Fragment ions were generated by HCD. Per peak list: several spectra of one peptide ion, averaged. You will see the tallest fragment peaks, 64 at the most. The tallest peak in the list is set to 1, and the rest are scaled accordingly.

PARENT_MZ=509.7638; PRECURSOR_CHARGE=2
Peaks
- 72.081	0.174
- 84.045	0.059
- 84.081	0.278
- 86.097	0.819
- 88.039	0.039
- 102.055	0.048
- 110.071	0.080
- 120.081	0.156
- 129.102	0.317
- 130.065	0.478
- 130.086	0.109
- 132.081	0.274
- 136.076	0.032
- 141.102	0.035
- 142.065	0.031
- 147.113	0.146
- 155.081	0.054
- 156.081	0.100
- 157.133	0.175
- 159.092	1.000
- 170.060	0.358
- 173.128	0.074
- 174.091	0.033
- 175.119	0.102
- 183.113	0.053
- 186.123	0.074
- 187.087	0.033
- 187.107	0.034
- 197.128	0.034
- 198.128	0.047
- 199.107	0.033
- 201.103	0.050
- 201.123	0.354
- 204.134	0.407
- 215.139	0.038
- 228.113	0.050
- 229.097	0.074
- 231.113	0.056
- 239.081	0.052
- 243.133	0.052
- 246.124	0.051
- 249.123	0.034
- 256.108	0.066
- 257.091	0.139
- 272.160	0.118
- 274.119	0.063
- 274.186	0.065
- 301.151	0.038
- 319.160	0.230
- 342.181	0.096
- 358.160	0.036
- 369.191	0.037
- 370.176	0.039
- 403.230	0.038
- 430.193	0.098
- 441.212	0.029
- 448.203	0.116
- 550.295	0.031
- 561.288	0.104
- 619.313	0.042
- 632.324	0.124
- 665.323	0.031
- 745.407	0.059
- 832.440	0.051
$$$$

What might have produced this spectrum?
WSLALEDGK, confident, 99%

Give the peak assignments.
147.113 (y1 +K) | 204.134 (y2 +G) | 319.160 (y3 +D) | 448.203 (y4 +E) | 561.288 (y5 +L) | 632.324 (y6 +A) | 745.407 (y7 +L) | 832.440 (y8 +S) | 274.119 (b2 +WS) | 129.102 (y1-H2O) | 130.086 (y1-NH3) | 186.123 (y2-H2O) | 187.107 (y2-NH3) | 301.151 (y3-H2O) | 430.193 (y4-H2O) | 256.108 (b2-H2O) | 369.191 (b3-H2O) | 246.124 (a2) | 173.128 (int(SL-CO)) | 183.113 (int(SL-H2O)) | 201.123 (int(SL)) | 215.139 (int(LE-CO)) | 243.133 (int(LE)) | 272.160 (int(SLA)) | 358.160 (int(LED)) | 84.045 (imm. E-H2O) | 84.081 (imm. K-NH3) | 86.097 (imm. L/I) | 88.039 (imm. D) | 102.055 (imm. E) | 159.092 (imm. W)

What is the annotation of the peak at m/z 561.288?
m/z 561.288: y5, the last 5 residues (LEDGK), charge 1+.